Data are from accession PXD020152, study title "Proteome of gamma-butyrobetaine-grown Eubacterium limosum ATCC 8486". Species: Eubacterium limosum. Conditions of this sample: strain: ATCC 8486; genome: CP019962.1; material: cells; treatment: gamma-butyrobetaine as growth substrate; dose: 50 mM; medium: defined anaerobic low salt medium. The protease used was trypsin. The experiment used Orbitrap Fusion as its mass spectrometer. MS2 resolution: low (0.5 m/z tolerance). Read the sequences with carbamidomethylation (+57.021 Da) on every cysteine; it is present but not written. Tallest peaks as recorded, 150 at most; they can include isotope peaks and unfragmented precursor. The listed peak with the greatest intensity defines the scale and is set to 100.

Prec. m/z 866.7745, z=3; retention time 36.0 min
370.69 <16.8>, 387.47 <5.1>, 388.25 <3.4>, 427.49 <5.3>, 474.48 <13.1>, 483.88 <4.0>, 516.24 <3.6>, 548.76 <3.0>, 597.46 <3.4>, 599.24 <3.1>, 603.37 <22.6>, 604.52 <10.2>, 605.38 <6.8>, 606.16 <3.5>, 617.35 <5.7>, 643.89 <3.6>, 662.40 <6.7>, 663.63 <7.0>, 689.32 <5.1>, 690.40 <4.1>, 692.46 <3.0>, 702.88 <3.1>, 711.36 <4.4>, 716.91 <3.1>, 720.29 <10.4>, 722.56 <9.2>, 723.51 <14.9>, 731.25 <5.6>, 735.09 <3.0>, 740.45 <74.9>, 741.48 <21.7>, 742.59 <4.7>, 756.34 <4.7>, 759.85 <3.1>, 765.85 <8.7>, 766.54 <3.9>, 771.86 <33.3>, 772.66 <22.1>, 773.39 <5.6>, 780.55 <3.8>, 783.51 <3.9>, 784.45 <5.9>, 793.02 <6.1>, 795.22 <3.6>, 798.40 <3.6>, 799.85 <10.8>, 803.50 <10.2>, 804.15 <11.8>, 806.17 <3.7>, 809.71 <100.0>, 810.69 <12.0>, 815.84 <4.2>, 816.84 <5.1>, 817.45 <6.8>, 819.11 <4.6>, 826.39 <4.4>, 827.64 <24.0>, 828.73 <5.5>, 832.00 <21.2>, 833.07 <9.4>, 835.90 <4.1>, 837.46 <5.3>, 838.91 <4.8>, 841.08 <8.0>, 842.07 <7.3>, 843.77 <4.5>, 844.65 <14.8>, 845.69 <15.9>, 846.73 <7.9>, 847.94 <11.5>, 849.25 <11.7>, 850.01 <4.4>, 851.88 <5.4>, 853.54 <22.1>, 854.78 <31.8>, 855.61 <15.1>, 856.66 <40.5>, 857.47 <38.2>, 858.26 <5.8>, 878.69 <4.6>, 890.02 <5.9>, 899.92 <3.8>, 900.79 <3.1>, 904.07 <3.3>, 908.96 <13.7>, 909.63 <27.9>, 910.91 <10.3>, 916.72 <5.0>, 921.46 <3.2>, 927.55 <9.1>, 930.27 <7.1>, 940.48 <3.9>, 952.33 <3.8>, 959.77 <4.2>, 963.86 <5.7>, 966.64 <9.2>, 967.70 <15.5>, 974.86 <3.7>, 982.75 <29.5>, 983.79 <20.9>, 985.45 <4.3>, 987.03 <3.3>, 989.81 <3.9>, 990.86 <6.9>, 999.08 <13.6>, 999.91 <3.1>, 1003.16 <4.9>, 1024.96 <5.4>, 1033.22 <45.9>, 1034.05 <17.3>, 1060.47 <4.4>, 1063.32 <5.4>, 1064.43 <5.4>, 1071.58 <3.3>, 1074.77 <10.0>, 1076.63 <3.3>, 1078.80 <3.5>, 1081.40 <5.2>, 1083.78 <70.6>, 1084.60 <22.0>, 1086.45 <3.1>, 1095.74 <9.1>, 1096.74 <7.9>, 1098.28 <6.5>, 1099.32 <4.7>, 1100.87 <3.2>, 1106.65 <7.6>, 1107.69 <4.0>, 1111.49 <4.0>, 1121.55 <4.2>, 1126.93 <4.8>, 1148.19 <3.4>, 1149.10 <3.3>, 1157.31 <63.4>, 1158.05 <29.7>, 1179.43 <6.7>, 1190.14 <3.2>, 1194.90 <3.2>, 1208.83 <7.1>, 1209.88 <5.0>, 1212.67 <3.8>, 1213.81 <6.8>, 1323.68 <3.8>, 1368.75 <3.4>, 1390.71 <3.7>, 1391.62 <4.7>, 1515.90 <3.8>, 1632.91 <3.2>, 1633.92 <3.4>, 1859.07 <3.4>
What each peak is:
* 474.48 = y4
* 603.37 = y5 +E
* 740.45 = y6 +H
* 370.69 = y6++
* 853.54 = y7 +I
* 966.64 = y8 +L
* 1095.74 = y9 +E
* 1208.83 = y10 +I
* 1323.68 = y11 +D
* 720.29 = y12++ +D
* 827.64 = y14++ +SK
* 908.96 = y15++ +Y
* 982.75 = y16++ +F
* 1033.22 = y17++ +T
* 1083.78 = y18++ +T
* 1157.31 = y19++ +F
* 771.86 = y19+++
* 1213.81 = y20++ +L
* 809.71 = y20+++
* 847.94 = y21+++ +N[+0.9840]
* 1390.71 = b12
* 1632.91 = b14 +IE
* 1859.07 = b16 +LI
* 723.51 = y6-NH3
* 1074.77 = y18-H2O++
* 617.35 = b6-H2O
* 927.55 = b8-H2O
* 604.52 = y5 iso1
* 741.48 = y6 iso1
* 1096.74 = y9 iso1
* 1209.88 = y10 iso1
* 1633.92 = b14 iso1
Sequences that fit:
* GN[+0.9840]LFTTFYSKDDIELIHESVLR - 0.85
* other - 0.15
Theoretical neutral mass: 2597.3013 Da
Precursor error: +0.1 ppm
Intensity explained: 44%
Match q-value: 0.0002
Protein: Trimethylamine methyltransferase (B2M23_02255, A0AAC9QRJ9)
Location: 4-25
Species: Eubacterium limosum
Order not fixed by the main ion series: S9-K10, S19-R22